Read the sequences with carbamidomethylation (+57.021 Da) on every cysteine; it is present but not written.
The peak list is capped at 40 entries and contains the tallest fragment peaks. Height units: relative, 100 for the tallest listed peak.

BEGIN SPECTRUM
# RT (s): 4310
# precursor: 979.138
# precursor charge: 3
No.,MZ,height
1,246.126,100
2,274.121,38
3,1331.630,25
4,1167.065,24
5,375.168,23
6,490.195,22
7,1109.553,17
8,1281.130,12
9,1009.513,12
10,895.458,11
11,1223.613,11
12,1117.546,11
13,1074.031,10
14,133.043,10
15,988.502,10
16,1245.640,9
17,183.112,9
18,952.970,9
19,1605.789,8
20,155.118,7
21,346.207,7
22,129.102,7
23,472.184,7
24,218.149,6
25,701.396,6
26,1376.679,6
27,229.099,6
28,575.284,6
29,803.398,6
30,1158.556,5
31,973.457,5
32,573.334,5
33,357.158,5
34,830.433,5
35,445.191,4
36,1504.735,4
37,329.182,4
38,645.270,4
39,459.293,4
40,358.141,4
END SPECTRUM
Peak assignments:
218.15  y2
346.21  y3
459.29  y4
573.33  y5
701.40  y6
830.43  y7
988.50  y9
1117.55  y10
1245.64  y11
1376.68  y12
1504.74  y13
1605.79  y14
803.40  y14(2+)
895.46  y16(2+)
952.97  y17(2+)
1009.51  y18(2+)
1074.03  y19(2+)
1109.55  y20(2+)
1167.07  y21(2+)
1223.61  y22(2+)
1281.13  y23(2+)
274.12  b2
375.17  b3
490.20  b4
129.10  y1-H2O
329.18  y3-NH3
1158.56  y21-NH3(2+)
357.16  b3-H2O
472.18  b4-H2O
133.04  a1
246.13  a2
973.46  parent-NH3(3+)
445.19  int TDLD
Top candidate: CLTDLDAEIDALTQMKESAEQNLQAK 99%
Mods: only the fixed ones; Elemental formula: C121H203N33O47S2; Theoretical neutral mass: 2934.3951 Da; Share of listed intensity explained: 87%; Bonds covered: 21 of 25; Protein: Tektin-2 (TEKT2, Q9UIF3); Order not fixed by the main ion series: C1-L2, A11-L12, S18-A19, A25-K26

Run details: Taxonomy: Homo sapiens. Recorded for this sample: material: ejaculated spermatozoa. Proteins were cut into peptides with trypsin. Fragmentation was carried out by HCD.